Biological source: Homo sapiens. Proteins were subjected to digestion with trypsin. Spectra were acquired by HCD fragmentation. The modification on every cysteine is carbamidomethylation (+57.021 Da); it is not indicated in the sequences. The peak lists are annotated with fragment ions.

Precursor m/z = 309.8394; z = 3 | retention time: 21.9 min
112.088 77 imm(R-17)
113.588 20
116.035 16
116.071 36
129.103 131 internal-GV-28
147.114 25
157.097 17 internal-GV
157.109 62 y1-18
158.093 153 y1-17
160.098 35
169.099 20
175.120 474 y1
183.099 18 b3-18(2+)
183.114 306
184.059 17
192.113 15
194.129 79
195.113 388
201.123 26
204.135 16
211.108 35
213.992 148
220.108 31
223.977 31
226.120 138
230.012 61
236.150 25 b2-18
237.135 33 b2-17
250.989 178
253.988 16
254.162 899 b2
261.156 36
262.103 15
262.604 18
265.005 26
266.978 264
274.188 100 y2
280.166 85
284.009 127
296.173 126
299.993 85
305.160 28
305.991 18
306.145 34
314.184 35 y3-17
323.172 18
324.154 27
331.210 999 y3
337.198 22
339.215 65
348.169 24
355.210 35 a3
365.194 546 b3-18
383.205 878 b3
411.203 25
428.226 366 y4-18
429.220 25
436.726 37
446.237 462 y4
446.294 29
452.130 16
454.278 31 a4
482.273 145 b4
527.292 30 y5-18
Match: RPEVDGVR (confidence 99%)
PTMs: none | Monoisotopic mass: 926.4934 Da | Precursor error: +3.2 ppm | Cleavages seen: 6 of 7